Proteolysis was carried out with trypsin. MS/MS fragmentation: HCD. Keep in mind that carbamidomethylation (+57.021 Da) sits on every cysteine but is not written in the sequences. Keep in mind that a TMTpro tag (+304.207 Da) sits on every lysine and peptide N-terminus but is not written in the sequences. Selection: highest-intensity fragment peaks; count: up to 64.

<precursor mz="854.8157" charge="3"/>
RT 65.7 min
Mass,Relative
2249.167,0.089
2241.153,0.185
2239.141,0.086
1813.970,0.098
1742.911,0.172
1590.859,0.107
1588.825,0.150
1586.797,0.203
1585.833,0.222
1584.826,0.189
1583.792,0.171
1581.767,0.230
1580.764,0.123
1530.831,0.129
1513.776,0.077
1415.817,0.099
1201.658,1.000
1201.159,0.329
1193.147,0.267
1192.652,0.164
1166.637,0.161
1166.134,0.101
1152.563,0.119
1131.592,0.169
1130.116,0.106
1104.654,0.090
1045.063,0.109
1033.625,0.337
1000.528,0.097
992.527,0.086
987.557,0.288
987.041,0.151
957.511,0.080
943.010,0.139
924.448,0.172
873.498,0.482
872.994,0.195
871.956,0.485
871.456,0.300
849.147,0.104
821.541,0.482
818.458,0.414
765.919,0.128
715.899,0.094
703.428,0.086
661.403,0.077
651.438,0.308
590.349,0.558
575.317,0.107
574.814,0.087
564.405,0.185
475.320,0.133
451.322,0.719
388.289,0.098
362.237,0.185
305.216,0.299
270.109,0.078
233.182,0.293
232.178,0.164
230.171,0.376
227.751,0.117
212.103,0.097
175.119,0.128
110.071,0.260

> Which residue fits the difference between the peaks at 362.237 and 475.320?
Observed difference: 113.083. Matching residue: leucine or isoleucine (L/I). Residue mass: 113.084.

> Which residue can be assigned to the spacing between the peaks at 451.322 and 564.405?
A difference of 113.083 is observed; it matches leucine or isoleucine (L/I), residue mass 113.084.

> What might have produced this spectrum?
#1 GLDIDSSRPNVAPDGLSLK, secure

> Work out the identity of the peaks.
{"451.32": "y1", "590.35": "b3", "871.96": "b14 2+ isotope", "821.54": "y5", "818.46": "b5", "1033.63": "y7", "651.44": "y3", "871.46": "b14 2+", "305.22": "tag ion", "872.99": "y14 2+", "564.41": "y2", "362.24": "b1", "1131.59": "b8-NH3", "987.04": "y16 2+", "475.32": "b2", "575.32": "b8 2+ isotope", "849.15": "precursor-NH3 3+", "1104.65": "y8", "574.81": "b8 2+", "703.43": "b4", "992.53": "b7", "270.11": "PDG internal"}

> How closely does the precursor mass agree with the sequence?
theoretical_mz=854.8176; error=-2.2 ppm.

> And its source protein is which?
Centrosome and spindle pole-associated protein 1 (CSPP1, Q1MSJ5), residues 1137 to 1155.

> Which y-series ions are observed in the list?
y1, y2, y3, y5, y7, y8, y14 and y16.

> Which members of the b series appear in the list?
b1, b2, b3, b4, b5, b7, b8 and b14.